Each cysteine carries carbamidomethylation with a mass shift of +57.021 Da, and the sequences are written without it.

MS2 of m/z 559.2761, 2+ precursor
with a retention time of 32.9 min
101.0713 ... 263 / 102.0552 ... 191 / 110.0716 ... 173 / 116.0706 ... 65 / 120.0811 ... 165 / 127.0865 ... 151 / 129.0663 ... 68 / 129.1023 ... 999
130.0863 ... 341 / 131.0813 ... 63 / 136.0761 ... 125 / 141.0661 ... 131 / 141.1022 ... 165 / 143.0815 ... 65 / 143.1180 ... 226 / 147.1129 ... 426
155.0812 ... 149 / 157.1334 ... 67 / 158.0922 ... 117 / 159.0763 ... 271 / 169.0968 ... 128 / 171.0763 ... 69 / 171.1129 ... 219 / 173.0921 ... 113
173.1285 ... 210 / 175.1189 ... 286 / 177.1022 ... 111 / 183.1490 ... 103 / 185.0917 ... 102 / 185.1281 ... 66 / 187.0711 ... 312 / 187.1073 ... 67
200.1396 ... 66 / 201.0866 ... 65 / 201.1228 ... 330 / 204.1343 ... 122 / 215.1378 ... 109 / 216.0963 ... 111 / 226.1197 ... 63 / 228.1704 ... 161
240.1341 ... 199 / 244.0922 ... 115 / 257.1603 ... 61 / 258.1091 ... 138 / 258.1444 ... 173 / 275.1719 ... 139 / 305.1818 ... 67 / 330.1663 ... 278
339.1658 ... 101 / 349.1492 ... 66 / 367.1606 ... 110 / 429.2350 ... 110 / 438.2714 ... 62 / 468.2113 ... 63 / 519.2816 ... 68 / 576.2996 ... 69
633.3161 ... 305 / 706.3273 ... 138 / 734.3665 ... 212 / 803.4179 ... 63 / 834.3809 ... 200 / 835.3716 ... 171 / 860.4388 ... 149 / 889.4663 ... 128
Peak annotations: {"147.1129": "y1+", "305.1818": "y3+", "519.2816": "y5+", "803.4179": "y8+", "860.4388": "y9+", "187.0711": "b2+", "258.1091": "b3+", "129.1023": "y1-H2O+", "130.0863": "y1-NH3+", "200.1396": "y2-H2O+", "201.1228": "y2-NH3+", "159.0763": "a2+", "244.0922": "internal DAG"}
Proposed sequence: ADAGGNLVDSAK
Conf.: 0.99
Modified residues: none; Calculated mass: 1116.5411 Da; Precursor error: -3.1 ppm; Matched intensity: 33%; Backbone bonds with an ion: 6 of 11; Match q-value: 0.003; Source protein: Antifreeze protein (D9Q98_007843, A0A9D4THP8); Position in protein: 538-549; Measured neutral mass: 1116.538 Da; Peptide ends: one end was not made by the enzyme; Stretches of unproven order: A1-D2, G5-L7, V8-D9, S10-A11

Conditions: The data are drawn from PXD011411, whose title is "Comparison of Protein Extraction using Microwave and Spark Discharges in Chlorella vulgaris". The sample analysed here came from Chlorella vulgaris. Conditions of this sample: material: whole cells; treatment: spark discharge; extract: pellet; time: directly processed. The digesting enzyme was trypsin. Fragmentation was carried out by HCD, with Q Exactive as the instrument.